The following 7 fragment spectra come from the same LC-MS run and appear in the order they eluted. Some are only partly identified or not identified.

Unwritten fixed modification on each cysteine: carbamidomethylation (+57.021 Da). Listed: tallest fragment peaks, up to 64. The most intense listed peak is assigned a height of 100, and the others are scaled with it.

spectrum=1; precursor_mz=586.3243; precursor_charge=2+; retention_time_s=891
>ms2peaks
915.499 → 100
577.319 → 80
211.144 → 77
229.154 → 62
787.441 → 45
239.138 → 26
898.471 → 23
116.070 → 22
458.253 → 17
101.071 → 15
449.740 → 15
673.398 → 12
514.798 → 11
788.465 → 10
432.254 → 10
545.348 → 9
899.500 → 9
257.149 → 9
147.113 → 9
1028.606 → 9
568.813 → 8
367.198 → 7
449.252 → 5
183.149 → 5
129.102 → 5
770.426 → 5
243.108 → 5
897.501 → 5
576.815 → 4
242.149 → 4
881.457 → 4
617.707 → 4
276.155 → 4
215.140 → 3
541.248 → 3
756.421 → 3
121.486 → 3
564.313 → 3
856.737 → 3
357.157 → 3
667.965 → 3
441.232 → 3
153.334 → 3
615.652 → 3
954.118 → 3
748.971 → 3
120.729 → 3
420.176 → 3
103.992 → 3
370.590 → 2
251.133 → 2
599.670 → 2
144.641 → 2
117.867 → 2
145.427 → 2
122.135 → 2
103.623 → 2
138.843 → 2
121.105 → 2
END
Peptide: (ac)-TIQNQLREK (confidence 99%)
Precursor mass error: -1.4 ppm; Explained intensity: 69%; Protein: Integrin alpha-M (ITGAM, P11215); Protein's organism: Homo sapiens
Matched peaks:
147.113	y1
276.155	y2
432.254	y3
673.398	y5
787.441	y6
915.499	y7
458.253	y7^2
514.798	y8^2
257.149	b2
129.102	y1-H2O
898.471	y7-NH3
449.252	y7-H2O^2
449.740	y7-NH3^2
239.138	b2-H2O
367.198	b3-H2O
116.070	a1
229.154	a2
577.319	precursor-H2O^2
242.149	internal-IQ
243.108	internal-QN
101.071	imm Q

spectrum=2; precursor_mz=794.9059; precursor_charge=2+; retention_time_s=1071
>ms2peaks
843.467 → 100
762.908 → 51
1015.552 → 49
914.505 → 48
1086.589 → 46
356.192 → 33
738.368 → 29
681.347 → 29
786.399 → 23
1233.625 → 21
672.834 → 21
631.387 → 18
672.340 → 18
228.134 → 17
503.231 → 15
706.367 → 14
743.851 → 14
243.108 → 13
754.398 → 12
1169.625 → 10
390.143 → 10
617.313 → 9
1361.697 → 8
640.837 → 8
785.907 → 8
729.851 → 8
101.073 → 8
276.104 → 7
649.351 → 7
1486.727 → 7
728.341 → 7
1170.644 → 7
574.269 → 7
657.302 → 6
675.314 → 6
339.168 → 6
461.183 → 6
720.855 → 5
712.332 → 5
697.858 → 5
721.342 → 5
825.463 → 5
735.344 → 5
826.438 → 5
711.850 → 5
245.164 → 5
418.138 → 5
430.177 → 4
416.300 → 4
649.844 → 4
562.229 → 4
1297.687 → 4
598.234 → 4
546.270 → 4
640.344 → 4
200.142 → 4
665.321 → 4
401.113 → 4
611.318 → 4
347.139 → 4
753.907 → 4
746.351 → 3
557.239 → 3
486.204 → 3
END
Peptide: INQM(ox)ATAPDSQRLK (confidence 99%)
Precursor mass error: -4.2 ppm; Explained intensity: 85%; Protein: Structural maintenance of chromosomes protein 3 (SMC3, Q9UQE7); Protein's organism: Homo sapiens
Matched peaks:
416.300	y3
631.387	y5
843.467	y7
914.505	y8
1015.552	y9
1086.589	y10
1233.625	y11
617.313	y11^2
1361.697	y12
681.347	y12^2
738.368	y13^2
228.134	b2
356.192	b3
503.231	b4
574.269	b5
675.314	b6
746.351	b7
665.321	b12^2
825.463	y7-H2O
826.438	y7-NH3
1169.625	y11-CH4SO
1297.687	y12-CH4SO
649.351	y12-CH4SO^2
672.340	y12-H2O^2
672.834	y12-NH3^2
706.367	y13-CH4SO^2
729.851	y13-NH3^2
339.168	b3-NH3
486.204	b4-NH3
557.239	b5-NH3
611.318	b6-CH4SO
657.302	b6-H2O
728.341	b7-H2O
200.142	a2
546.270	a5
762.908	precursor-CH4SO^2
785.907	precursor-H2O^2
786.399	precursor-NH3^2
243.108	internal-NQ
276.104	internal-QM(ox)
347.139	internal-QM(ox)A
390.143	internal-NQM(ox)
461.183	internal-NQM(ox)A

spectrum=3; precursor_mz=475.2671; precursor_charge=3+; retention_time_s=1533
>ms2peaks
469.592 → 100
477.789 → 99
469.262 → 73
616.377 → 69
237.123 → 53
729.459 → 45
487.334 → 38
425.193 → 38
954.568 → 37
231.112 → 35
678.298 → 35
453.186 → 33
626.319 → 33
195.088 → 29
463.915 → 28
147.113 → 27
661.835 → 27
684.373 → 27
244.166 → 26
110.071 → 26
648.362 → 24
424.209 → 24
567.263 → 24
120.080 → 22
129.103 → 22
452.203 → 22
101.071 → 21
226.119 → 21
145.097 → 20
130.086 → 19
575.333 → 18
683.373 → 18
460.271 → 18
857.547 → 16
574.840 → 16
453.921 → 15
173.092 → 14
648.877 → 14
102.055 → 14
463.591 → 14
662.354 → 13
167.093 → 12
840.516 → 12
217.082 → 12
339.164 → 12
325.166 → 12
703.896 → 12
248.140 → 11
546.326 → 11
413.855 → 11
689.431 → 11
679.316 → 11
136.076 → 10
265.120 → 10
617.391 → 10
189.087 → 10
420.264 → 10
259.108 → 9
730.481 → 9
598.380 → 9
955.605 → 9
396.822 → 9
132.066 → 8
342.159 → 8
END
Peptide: QFGHPQIEARIK (confidence 99%)
Precursor mass error: +4.4 ppm; Explained intensity: 56%; Protein: Spectrin beta chain, erythrocytic (SPTB, P11277); Protein's organism: Homo sapiens
Matched peaks:
147.113	y1
487.334	y4
616.377	y5
729.459	y6
954.568	y8
477.789	y8^2
648.362	y11^2
567.263	b5
129.103	y1-H2O
130.086	y1-NH3
259.108	b2-NH3
452.203	b4-H2O
453.186	b4-NH3
678.298	b6-NH3
339.164	b6-H2O^2
101.071	a1
248.140	a2
469.262	precursor-H2O^3
469.592	precursor-NH3^3
167.093	internal-GH-CO
195.088	internal-GH
226.119	internal-PQ
102.055	imm E
110.071	imm H
120.080	imm F

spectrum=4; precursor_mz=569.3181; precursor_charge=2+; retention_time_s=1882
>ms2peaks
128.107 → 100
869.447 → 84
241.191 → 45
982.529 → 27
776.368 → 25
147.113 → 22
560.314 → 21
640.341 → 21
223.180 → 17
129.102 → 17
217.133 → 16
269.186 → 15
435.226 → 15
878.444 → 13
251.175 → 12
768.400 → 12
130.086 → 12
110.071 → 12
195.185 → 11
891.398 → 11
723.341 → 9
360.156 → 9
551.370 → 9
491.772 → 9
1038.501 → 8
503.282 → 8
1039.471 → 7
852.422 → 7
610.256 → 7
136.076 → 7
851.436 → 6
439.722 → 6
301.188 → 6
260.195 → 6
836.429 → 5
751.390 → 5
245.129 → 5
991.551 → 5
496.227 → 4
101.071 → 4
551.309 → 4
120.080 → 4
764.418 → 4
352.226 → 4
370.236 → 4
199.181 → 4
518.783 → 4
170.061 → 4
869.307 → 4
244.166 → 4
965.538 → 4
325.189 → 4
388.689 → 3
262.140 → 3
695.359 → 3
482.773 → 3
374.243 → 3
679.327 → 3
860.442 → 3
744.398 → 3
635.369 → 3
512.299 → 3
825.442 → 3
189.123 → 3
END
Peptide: (ac)-LLTQHENIK (confidence 99%)
Precursor mass error: +2.3 ppm; Explained intensity: 67%; Protein: Spectrin beta chain, non-erythrocytic 1 (SPTBN1, Q01082); Protein's organism: Homo sapiens
Matched peaks:
147.113	y1
260.195	y2
374.243	y3
503.282	y4
640.341	y5
768.400	y6
869.447	y7
435.226	y7^2
982.529	y8
491.772	y8^2
269.186	b2
370.236	b3
878.444	b7
439.722	b7^2
129.102	y1-H2O
130.086	y1-NH3
851.436	y7-H2O
852.422	y7-NH3
251.175	b2-H2O
352.226	b3-H2O
128.107	a1
241.191	a2
560.314	precursor-H2O^2
101.071	imm Q
110.071	imm H

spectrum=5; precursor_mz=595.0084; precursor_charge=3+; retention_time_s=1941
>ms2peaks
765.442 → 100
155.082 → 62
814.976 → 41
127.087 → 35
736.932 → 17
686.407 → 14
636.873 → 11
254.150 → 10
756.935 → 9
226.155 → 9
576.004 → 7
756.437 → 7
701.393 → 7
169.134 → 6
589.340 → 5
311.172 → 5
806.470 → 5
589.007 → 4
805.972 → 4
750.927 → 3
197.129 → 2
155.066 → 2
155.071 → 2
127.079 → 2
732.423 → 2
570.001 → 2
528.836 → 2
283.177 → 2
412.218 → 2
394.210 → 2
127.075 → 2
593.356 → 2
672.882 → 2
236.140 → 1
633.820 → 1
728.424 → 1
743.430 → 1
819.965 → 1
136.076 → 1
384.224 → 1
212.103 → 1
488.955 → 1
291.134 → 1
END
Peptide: GPVGTVSEAQLARRLTK (confidence 90%)
Precursor mass error: -4.4 ppm; Explained intensity: 92%; Protein: Myoferlin (MYOF, Q9NZM1); Protein's organism: Homo sapiens
Matched peaks:
528.836	y9^2
593.356	y10^2
636.873	y11^2
686.407	y12^2
736.932	y13^2
765.442	y14^2
814.976	y15^2
576.004	y16^3
155.082	b2
254.150	b3
311.172	b4
412.218	b5
728.424	y13-NH3^2
756.437	y14-H2O^2
756.935	y14-NH3^2
805.972	y15-H2O^2
806.470	y15-NH3^2
236.140	b3-H2O
394.210	b5-H2O
127.087	a2
226.155	a3
283.177	a4
384.224	a5
589.007	precursor-H2O^3
589.340	precursor-NH3^3
169.134	internal-PV-CO
197.129	internal-PV

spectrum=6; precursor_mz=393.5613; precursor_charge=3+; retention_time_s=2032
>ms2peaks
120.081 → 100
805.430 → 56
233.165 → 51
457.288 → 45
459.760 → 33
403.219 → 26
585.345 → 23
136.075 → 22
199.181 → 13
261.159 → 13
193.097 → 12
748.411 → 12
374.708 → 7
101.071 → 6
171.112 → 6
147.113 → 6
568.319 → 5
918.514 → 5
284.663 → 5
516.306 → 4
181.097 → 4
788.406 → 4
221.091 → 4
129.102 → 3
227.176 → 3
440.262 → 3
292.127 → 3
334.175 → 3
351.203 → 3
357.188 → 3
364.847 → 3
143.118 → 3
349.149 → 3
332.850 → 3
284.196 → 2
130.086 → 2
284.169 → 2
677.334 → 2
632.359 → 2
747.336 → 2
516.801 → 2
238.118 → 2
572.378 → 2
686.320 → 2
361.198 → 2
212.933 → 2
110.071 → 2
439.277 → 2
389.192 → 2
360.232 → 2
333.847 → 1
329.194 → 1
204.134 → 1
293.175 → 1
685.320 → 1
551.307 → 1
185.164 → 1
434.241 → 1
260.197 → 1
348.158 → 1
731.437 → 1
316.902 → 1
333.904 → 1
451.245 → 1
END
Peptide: FLLGYQPRGK (confidence 99%)
Precursor mass error: +1.1 ppm; Explained intensity: 91%; Protein: Transcription elongation factor SPT6 (SUPT6H, Q7KZ85); Protein's organism: Homo sapiens
Matched peaks:
147.113	y1
204.134	y2
360.232	y3
457.288	y4
585.345	y5
293.175	y5^2
748.411	y6
374.708	y6^2
805.430	y7
403.219	y7^2
918.514	y8
459.760	y8^2
516.306	y9^2
261.159	b2
129.102	y1-H2O
130.086	y1-NH3
439.277	y4-H2O
440.262	y4-NH3
568.319	y5-NH3
284.663	y5-NH3^2
788.406	y7-NH3
451.245	y8-NH3^2
233.165	a2
143.118	internal-LG-CO
171.112	internal-LG
193.097	internal-GY-CO
199.181	internal-LL-CO
221.091	internal-GY
227.176	internal-LL
284.196	internal-LLG
292.127	internal-YQ
334.175	internal-LGY
349.149	internal-GYQ
101.071	imm Q
120.081	imm F
136.075	imm Y

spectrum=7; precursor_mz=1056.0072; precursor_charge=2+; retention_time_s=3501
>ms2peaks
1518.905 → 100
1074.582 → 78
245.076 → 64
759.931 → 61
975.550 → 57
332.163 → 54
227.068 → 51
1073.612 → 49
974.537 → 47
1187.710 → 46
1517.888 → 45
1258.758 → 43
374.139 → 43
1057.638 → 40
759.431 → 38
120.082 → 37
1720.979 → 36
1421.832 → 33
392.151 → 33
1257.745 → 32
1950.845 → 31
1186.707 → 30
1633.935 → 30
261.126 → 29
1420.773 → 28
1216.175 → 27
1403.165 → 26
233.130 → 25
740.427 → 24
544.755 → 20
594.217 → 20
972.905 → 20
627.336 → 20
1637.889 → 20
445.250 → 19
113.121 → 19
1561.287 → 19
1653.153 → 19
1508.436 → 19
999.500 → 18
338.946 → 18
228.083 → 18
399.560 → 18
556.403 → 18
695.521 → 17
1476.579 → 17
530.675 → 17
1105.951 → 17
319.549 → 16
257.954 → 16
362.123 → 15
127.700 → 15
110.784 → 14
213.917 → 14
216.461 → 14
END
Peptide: (ac)-DSFSDPYAIVSFLHQSQK (confidence 55%)
Matched peaks:
1420.773	y12
245.076	b2
392.151	b3
227.068	b2-H2O
374.139	b3-H2O
120.082	imm F

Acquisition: organism=Homo sapiens. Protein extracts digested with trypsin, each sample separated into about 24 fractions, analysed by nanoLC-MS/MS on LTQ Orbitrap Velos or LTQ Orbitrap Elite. Enzyme: trypsin. Fragmented by HCD.